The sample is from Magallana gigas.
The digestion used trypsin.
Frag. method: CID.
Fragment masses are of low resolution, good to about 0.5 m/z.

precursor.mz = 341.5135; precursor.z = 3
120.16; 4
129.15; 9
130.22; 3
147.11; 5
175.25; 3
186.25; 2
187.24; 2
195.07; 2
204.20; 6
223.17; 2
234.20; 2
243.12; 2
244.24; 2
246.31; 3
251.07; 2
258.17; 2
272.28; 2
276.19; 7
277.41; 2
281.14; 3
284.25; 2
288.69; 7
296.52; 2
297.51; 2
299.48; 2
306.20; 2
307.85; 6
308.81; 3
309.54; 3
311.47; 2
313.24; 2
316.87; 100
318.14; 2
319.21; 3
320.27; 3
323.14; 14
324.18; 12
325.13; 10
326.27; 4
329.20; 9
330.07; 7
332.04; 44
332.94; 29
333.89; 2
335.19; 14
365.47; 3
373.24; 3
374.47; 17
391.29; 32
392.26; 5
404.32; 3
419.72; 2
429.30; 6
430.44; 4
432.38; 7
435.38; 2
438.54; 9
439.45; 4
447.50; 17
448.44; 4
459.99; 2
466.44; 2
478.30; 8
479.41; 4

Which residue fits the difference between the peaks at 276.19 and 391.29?
The two peaks differ by 115.10; this matches aspartate (D), residue mass 115.03.

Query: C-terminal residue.
The residue is lysine (K).

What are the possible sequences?
FKDGKDGQK, 0.99

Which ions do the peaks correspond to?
[(129.15, "y1-H2O"), (147.11, "y1"), (276.19, "b2"), (316.87, "y6 2+"), (332.04, "y3"), (374.47, "y7 2+"), (391.29, "b3"), (392.26, "b3 isotope"), (438.54, "y8 2+ or b8 2+")]

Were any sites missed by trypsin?
2, C-terminal to K2 and K5.

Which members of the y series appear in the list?
y1, y3, y6 and y7.

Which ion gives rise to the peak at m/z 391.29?
It is b3 at m/z 391.29: the first 3 residues (FKD), charge 1+.

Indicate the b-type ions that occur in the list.
b2 and b3.